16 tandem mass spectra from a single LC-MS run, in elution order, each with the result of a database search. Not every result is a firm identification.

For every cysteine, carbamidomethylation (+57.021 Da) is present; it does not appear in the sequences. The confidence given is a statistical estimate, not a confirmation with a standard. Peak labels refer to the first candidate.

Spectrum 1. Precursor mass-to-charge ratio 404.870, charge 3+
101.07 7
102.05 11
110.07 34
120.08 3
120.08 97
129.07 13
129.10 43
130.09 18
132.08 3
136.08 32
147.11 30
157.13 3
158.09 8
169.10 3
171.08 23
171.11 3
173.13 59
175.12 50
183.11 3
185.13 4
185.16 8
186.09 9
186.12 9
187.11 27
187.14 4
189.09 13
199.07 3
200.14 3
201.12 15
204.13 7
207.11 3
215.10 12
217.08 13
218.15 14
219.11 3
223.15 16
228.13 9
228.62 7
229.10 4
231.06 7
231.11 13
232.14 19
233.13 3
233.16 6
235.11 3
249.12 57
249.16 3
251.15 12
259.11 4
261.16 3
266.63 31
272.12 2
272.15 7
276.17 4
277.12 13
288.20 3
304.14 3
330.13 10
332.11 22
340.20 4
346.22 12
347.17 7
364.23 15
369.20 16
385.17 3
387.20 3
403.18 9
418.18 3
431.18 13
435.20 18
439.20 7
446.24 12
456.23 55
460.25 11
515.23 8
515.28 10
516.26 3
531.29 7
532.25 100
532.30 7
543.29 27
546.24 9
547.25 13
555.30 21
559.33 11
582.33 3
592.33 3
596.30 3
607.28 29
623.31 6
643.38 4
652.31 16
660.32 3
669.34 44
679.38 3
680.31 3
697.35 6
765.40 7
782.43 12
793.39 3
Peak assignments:
175.12 y1 +R
369.20 y3 +GH
456.23 y4 +S
228.62 y4^2
555.30 y5 +V
669.34 y6 +N
782.43 y7 +I
217.08 b2 +TD
332.11 b3 +D
431.18 b4 +V
158.09 y1-NH3
439.20 y4-NH3
765.40 y7-NH3
199.07 b2-H2O
189.09 a2
403.18 a4
330.13 internal DDV
110.07 immonium H
What it could be: {"TDDVINVSGHR": 0.99}

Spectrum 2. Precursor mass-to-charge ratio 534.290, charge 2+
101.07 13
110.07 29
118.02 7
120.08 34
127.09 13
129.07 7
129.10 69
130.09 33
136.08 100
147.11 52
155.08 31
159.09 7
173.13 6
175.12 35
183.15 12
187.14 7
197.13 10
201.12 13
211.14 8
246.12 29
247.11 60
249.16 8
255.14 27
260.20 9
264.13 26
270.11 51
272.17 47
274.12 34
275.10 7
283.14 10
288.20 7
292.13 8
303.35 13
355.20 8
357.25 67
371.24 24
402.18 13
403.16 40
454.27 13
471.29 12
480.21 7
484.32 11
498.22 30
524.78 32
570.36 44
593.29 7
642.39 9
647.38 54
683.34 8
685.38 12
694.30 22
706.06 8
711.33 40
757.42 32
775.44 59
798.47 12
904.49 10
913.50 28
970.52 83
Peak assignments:
147.11 y1 +K
260.20 y2 +L
357.25 y3 +P
471.29 y4 +N
570.36 y5 +V
685.38 y6 +D
798.47 y7 +L
913.50 y8 +D
970.52 y9 +G
155.08 b2 +PG
270.11 b3 +D
498.22 b5 +LD
711.33 b7 +VN
129.10 y1-H2O
130.09 y1-NH3
454.27 y4-NH3
480.21 b5-H2O
694.30 b7-NH3
127.09 a2
What it could be: {"PGDLDVNPLK": 0.99}

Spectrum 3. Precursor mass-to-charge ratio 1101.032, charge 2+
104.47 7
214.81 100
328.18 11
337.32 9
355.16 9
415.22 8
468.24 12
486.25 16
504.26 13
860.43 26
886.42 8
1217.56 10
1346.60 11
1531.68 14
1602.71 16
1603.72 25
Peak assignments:
504.26 y4
860.43 y8
1217.56 y11 +NNE
1346.60 y12 +E
1531.68 y14 +NA
1602.71 y15 +A
328.18 b3 +VLN(deam)
415.22 b4 +S
486.25 b5 +A
468.24 b5-H2O
1603.72 y15 M+1
What it could be: {"VLN(deam)SAIANAENNEGADIDELK": 0.85}

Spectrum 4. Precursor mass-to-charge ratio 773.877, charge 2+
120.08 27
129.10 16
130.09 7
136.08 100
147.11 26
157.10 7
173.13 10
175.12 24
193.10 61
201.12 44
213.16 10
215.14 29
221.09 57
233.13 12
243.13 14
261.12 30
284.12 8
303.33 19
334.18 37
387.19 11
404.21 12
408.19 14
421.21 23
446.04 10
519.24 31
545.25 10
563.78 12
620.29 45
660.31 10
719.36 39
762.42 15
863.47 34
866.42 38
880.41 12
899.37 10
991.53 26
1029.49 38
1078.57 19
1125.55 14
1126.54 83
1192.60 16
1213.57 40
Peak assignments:
147.11 y1 +K
404.21 y3 +QE
519.24 y4 +N(deam)
620.29 y5 +T
719.36 y6 +V
866.42 y7 +F
1029.49 y8 +Y
1126.54 y9 +P
563.78 y9^2
1213.57 y10 +S
221.09 b2 +GY
334.18 b3 +L
421.21 b4 +S
129.10 y1-H2O
130.09 y1-NH3
387.19 y3-NH3
193.10 a2
173.13 internal LS-CO
201.12 internal LS
233.13 internal PY-CO
261.12 internal PY
408.19 internal PYF
120.08 immonium F
136.08 immonium Y
What it could be: {"GYLSPYFVTN(deam)QEK": 0.98}

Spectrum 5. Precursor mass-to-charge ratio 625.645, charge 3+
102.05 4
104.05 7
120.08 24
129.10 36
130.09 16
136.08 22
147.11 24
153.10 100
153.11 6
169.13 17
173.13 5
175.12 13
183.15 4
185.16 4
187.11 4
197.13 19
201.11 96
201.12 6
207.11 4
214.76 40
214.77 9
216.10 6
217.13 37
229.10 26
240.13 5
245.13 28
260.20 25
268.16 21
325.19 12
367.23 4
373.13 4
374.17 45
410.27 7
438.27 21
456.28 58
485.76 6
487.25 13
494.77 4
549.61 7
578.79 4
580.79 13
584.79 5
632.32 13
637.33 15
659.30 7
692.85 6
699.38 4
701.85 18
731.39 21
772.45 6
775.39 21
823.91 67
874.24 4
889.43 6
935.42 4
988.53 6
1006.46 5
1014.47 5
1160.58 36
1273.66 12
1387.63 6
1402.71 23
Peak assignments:
147.11 y1 +K
260.20 y2 +I
632.32 y5 +NEE
731.39 y6 +V
988.53 y8 +EK
494.77 y8^2
1160.58 y10 +GD
580.79 y10^2
1273.66 y11 +L
637.33 y11^2
1402.71 y12 +E
701.85 y12^2
775.39 y13^2 +F
823.91 y14^2 +P
549.61 y14^3
889.43 y15^2 +M
229.10 b2 +PM
129.10 y1-H2O
130.09 y1-NH3
485.76 y8-H2O^2
692.85 y12-H2O^2
201.11 a2
217.13 internal PF-CO
245.13 internal PF
373.13 internal NEE
374.17 internal PFE
487.25 internal PFEL
659.30 internal PFELGD
102.05 immonium E
104.05 immonium M
120.08 immonium F
What it could be: {"PMPFELGDEKVNEEIK": 0.99}

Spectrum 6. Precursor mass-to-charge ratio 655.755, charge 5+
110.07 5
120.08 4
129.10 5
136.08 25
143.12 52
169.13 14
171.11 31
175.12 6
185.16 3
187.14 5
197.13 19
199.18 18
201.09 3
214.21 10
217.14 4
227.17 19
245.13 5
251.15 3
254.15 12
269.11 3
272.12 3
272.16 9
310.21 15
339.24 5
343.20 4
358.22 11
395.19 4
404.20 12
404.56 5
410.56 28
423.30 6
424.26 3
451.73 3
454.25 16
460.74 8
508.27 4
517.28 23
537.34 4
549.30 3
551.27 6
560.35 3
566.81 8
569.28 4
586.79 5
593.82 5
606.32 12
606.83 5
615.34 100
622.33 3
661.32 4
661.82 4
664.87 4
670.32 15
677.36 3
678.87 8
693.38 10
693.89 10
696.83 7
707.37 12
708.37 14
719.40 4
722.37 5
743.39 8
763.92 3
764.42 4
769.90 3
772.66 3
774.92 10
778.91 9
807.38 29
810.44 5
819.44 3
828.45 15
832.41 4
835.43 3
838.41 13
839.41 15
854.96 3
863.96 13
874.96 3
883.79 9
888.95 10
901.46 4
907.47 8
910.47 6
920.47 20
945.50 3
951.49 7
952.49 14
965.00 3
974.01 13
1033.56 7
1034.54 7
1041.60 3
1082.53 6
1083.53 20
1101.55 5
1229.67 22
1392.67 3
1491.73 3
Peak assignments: none made
What it could be: no confident match

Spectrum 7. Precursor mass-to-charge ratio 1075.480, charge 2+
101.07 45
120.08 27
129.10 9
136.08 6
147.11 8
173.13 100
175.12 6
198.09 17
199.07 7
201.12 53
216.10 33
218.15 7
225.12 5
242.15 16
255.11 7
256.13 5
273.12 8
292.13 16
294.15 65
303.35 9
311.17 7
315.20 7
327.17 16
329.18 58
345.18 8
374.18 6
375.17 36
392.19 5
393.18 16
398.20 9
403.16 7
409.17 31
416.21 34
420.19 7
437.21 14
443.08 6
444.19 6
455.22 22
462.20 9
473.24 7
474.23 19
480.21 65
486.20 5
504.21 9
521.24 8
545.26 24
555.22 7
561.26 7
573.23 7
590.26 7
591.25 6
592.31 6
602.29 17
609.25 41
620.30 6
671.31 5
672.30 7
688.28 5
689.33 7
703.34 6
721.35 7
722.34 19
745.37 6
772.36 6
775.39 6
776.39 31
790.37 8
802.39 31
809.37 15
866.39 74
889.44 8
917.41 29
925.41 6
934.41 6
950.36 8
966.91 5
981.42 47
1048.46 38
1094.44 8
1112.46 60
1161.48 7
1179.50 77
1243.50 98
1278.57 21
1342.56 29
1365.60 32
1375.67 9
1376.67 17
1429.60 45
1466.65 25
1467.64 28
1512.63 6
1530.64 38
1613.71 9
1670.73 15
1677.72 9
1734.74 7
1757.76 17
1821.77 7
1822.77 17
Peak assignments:
147.11 y1 +K
393.18 y3 +DM
480.21 y4 +S
609.25 y5 +E
722.34 y6 +L
809.37 y7 +S
866.39 y8 +G
981.42 y9 +D
1112.46 y10 +M
1670.73 b16
1757.76 b17 +S
129.10 y1-H2O
375.17 y3-H2O
462.20 y4-H2O
591.25 y5-H2O
1094.44 y10-H2O
255.11 internal QSG-H2O
273.12 internal QSG
292.13 internal SGF
311.17 internal IQS-H2O
329.18 internal IQS
420.19 internal QSGF
101.07 immonium Q
120.08 immonium F
What it could be: {"AIQSGFTSVM(ox)MDGSLESDMK": 0.90}

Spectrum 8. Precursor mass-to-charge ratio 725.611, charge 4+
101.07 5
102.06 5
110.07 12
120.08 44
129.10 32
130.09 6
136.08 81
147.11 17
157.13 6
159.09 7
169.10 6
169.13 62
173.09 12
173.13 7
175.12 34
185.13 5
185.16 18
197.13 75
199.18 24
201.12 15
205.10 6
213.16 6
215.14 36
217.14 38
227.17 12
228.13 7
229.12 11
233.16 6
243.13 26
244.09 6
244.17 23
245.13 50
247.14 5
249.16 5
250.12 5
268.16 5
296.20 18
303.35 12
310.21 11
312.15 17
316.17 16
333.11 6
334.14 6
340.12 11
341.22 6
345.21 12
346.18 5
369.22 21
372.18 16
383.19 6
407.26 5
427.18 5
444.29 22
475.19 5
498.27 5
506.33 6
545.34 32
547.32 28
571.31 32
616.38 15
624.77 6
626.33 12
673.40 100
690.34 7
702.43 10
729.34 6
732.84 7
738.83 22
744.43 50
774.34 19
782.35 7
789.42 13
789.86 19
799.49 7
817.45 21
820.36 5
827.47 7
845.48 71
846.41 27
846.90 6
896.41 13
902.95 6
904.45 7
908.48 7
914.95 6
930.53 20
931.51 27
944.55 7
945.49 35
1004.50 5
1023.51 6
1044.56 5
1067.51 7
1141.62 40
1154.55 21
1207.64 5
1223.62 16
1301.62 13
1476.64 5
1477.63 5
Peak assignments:
175.12 y1 +R
444.29 y4 +GLV
545.34 y5 +T
616.38 y6 +A
673.40 y7 +G
744.43 y8 +A
845.48 y9 +T
944.55 y10 +V
245.13 b2 +IM
316.17 b3 +A
789.86 b14^2
827.47 y9-H2O
217.14 a2
101.07 immonium Q
102.06 immonium E
120.08 immonium F
136.08 immonium Y
What it could be: {"IMAP(ox)VDNGYKTDEQLDFVTAGATGLVR via the M+2 peak": 0.60, "IM(ox)APVDN(deam)GYKTDEQLDFVTAGATGLVR via the M+1 peak": 0.30}

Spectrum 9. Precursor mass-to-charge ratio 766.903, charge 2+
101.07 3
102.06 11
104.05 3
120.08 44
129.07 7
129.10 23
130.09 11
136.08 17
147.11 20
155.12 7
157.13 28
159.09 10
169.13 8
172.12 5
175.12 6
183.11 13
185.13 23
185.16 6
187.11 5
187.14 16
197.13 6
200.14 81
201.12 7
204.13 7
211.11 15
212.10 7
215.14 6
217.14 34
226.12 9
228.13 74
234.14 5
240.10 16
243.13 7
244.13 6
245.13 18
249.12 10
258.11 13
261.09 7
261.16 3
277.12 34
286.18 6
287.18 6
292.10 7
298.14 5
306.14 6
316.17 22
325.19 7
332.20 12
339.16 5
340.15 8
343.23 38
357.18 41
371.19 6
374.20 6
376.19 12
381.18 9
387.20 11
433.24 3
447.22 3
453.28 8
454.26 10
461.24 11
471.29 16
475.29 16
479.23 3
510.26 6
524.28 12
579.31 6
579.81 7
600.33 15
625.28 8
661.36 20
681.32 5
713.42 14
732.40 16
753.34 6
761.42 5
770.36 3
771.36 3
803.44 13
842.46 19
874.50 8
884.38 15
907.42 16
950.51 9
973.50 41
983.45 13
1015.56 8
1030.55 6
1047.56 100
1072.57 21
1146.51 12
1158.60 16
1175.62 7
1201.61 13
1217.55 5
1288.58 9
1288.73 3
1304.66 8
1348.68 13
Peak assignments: none made
What it could be: unassigned

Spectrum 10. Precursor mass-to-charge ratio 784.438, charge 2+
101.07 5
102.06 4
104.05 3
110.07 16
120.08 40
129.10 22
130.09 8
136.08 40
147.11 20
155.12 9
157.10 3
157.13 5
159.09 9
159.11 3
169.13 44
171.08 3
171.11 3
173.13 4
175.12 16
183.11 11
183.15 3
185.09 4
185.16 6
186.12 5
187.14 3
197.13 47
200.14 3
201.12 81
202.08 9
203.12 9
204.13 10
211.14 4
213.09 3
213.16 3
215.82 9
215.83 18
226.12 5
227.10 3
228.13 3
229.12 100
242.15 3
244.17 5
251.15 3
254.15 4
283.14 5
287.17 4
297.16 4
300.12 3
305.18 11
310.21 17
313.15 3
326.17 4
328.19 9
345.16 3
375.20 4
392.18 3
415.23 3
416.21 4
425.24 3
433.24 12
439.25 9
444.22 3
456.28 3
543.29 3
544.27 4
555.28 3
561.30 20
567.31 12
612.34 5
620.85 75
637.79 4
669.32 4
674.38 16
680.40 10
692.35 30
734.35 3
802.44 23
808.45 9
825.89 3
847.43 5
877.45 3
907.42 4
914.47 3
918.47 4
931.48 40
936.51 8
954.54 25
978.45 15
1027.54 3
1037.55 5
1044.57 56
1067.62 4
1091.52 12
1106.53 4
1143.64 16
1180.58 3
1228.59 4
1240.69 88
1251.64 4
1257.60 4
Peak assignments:
147.11 y1 +K
204.13 y2 +G
305.18 y3 +T
433.24 y4 +Q
561.30 y5 +Q
674.38 y6 +I
802.44 y7 +Q
931.48 y8 +E
1044.57 y9 +L
1143.64 y10 +V
1240.69 y11 +P
620.85 y11^2
229.12 b2 +DL
328.19 b3 +V
425.24 b4 +P
129.10 y1-H2O
130.09 y1-NH3
186.12 y2-H2O
287.17 y3-H2O
415.23 y4-H2O
416.21 y4-NH3
543.29 y5-H2O
544.27 y5-NH3
1027.54 y9-NH3
612.34 y11-NH3^2
201.12 a2
169.13 internal VP-CO
185.16 internal LV-CO
197.13 internal VP
213.16 internal LV
242.15 internal QI
310.21 internal LVP
439.25 internal PVLE
567.31 internal PVLEQ
680.40 internal PVLEQI
101.07 immonium Q
102.06 immonium E
What it could be: {"DLVPVLEQIQQTGK": 0.99}

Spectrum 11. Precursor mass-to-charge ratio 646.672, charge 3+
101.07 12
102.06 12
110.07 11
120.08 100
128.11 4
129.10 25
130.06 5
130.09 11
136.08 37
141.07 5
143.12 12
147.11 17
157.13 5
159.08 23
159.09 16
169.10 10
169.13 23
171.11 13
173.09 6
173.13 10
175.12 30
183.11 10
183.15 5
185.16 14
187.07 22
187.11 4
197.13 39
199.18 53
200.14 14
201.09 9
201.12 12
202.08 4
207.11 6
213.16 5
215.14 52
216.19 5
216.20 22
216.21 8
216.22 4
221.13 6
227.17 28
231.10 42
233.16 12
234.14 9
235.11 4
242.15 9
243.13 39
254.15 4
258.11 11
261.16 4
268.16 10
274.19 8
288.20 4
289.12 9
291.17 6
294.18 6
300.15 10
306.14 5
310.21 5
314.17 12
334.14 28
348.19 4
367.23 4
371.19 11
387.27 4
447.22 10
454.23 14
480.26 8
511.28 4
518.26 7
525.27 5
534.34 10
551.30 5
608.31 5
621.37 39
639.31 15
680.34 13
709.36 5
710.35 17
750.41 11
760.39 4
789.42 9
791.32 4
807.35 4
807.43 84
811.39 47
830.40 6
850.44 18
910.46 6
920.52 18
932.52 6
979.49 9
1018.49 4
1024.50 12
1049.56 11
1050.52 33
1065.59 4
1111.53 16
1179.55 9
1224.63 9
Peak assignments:
175.12 y1 +R
274.19 y2 +V
387.27 y3 +I
534.34 y4 +F
621.37 y5 +S
750.41 y6 +E
807.43 y7 +G
920.52 y8 +I
1049.56 y9 +E
227.17 b2 +LL
760.39 b7
789.42 y7-H2O
367.23 b4-H2O
199.18 a2
300.15 internal AID
348.19 internal SFI
371.19 internal QEI
101.07 immonium Q
102.06 immonium E
120.08 immonium F
What it could be: {"LLSAIDM(ox)QEIGESFIVR via the M+1 peak": 0.95}

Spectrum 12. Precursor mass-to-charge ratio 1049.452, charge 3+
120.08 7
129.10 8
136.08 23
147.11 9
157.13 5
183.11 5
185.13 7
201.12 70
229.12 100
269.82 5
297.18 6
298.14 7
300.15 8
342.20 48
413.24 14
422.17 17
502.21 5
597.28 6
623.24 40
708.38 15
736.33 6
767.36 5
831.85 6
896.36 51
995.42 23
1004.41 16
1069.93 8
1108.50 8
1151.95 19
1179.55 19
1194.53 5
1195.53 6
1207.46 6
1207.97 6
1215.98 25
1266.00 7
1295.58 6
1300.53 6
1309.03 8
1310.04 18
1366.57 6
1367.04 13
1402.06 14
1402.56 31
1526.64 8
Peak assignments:
147.11 y1 +K
422.17 y3 +CD
623.24 y5 +SN
736.33 y6 +I
896.36 y7 +C
995.42 y8 +V
1108.50 y9 +L
1179.55 y10 +A
831.85 y14^2
1004.41 y17^2 +CNA
1069.93 y18^2 +M
1215.98 y20^2 +EY
1309.03 y22^2 +SV
1402.06 y24^2 +AD
229.12 b2 +DL
342.20 b3 +I
413.24 b4 +A
129.10 y1-H2O
1207.46 y20-NH3^2
597.28 b6-H2O
201.12 a2
157.13 internal IA-CO
185.13 internal IA
300.15 internal IAD
136.08 immonium Y
1402.56 y24^2 M+1
What it could be: {"DLIADSVEYMCNAHCADALVCISNCDK via the M+2 peak": 0.99}

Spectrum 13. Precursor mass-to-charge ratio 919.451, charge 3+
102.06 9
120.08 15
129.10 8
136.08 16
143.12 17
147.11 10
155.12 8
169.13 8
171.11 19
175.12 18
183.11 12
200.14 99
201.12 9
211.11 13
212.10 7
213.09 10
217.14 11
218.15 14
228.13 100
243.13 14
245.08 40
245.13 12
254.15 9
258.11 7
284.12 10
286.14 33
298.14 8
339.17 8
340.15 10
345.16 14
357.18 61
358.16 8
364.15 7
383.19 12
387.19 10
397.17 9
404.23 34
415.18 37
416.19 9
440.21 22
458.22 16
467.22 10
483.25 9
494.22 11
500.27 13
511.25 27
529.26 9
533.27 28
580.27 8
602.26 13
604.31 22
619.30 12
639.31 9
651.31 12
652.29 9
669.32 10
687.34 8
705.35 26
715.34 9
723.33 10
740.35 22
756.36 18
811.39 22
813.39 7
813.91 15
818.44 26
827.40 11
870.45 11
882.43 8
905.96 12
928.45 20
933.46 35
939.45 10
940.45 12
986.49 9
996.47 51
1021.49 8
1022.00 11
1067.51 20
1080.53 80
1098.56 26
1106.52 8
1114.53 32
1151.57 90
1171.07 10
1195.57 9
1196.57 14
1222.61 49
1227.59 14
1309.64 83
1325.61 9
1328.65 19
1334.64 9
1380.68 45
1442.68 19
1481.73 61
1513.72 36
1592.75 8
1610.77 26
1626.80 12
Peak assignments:
175.12 y1 +R
619.30 y5
756.36 y6 +H
827.40 y7 +A
928.45 y8 +T
1098.56 y10 +GL
1227.59 y11 +E
1328.65 y12 +T
1442.68 y13 +N
1513.72 y14 +A
1626.80 y15 +I
813.91 y15^2
870.45 y16^2 +L
905.96 y17^2 +A
1021.49 y19^2 +AC
1114.53 y21^2 +GE
1171.07 y22^2 +I
171.11 b2 +GL
286.14 b3 +N(deam)
415.18 b4 +E
1080.53 y10-H2O
397.17 b4-H2O
143.12 a2
387.19 a4
258.11 internal GEA
340.15 internal LN(deam)E-H2O
345.16 internal CAL
358.16 internal LN(deam)E
416.19 internal ACAL
102.06 immonium E
1022.00 y19^2 M+1
What it could be: {"GLN(deam)EIGEACALIANTEGLTAHEESVR via the M+1 peak": 0.90}

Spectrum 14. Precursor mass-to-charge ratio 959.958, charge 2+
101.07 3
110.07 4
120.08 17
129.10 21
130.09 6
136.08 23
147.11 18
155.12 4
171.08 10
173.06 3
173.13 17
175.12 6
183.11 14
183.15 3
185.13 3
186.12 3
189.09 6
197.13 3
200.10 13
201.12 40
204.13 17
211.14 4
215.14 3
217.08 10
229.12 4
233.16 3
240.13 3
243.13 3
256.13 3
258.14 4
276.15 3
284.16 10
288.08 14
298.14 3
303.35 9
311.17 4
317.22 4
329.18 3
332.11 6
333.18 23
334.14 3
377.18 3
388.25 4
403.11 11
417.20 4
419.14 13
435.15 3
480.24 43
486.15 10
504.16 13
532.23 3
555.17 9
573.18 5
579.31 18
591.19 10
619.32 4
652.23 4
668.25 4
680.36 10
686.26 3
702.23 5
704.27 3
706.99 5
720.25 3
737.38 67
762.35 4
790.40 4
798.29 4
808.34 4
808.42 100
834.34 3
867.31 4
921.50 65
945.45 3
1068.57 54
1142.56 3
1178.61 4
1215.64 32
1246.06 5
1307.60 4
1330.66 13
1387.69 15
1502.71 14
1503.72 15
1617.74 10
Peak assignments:
147.11 y1 +K
276.15 y2 +E
333.18 y3 +G
480.24 y4 +F
579.31 y5 +V
680.36 y6 +T
737.38 y7 +G
808.42 y8 +A
921.50 y9 +I
1068.57 y10 +F
1215.64 y11 +F
1330.66 y12 +D
1387.69 y13 +G
1502.71 y14 +N(deam)
417.20 b4
532.23 b5 +N(deam)
704.27 b7 +GD
129.10 y1-H2O
130.09 y1-NH3
258.14 y2-H2O
790.40 y8-H2O
686.26 b7-H2O
171.08 internal ST-H2O
173.06 internal N(deam)G
173.13 internal TV-CO
183.11 internal TV-H2O
185.13 internal IA
189.09 internal ST
201.12 internal TV
288.08 internal N(deam)GD
329.18 internal AGTV
334.14 internal FGE
435.15 internal N(deam)GDF
120.08 immonium F
1503.72 y14 M+1
What it could be: {"VSTEN(deam)GDFFIAGTVFGEK": 0.90, "VTSEN(deam)GDFFIAGTVFGEK": 0.05}
The peaks leave doubt about the order of one residue pair.

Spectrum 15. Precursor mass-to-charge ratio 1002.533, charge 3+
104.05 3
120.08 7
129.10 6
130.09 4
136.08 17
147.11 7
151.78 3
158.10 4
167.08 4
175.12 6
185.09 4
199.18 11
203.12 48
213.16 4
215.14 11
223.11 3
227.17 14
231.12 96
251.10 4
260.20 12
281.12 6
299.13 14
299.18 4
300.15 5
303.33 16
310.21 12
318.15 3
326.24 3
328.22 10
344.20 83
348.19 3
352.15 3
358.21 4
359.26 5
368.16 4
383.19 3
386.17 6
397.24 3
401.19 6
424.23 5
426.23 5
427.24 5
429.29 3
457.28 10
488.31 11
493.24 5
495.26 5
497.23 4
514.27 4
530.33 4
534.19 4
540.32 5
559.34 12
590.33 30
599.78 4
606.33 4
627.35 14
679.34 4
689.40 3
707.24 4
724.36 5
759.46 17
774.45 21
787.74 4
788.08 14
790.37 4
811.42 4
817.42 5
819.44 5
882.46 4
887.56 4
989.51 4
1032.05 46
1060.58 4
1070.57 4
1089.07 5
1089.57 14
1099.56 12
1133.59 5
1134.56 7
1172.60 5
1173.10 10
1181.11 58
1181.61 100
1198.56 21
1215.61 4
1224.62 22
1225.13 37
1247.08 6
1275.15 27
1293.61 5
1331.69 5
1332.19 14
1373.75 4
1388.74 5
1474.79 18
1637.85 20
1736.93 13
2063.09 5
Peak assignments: none made
What it could be: no confident match

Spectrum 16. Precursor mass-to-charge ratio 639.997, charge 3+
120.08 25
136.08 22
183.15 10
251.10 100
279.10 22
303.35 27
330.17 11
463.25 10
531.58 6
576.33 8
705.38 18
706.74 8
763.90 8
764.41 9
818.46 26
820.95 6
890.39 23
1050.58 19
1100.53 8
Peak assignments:
463.25 y5
576.33 y6 +L
705.38 y7 +E
818.46 y8 +L
763.90 y14^2
279.10 b2 +DY
890.39 b7
1100.53 b9 +PI
251.10 a2
120.08 immonium F
136.08 immonium Y
764.41 y14^2 M+1
What it could be: {"DYLTDLFPILELGTSAK, carrying a sodium ion in place of a proton (+21.982 Da) at an undetermined site": 0.40}

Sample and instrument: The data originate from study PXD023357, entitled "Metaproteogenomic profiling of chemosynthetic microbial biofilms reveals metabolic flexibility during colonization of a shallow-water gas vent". Metaproteogenomic study of filamentous chemosynthetic microbial biofilms at a shallow-water CO2/H2S gas vent, comparing a young biofilm (grown 4 days on glass slides) with an established filament community on rocks. One sample of each stage was analysed by label-free metaproteomics, with metagenomes used for protein identification. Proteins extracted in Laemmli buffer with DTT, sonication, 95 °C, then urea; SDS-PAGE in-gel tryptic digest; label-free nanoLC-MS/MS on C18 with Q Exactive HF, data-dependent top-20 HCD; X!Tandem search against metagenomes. Conditions of this sample: organism: microbial mat metagenome (Epsilon- and Gammaproteobacteria); material: filamentous microbial biofilm; setting: shallow-water marine gas vent, about 3 m depth; extract: total protein, Laemmli buffer and urea, in-gel trypsin digest; method: label-free nanoLC-MS/MS, C18, Q Exactive HF, data-dependent acquisition. Peptides were generated by digestion with trypsin.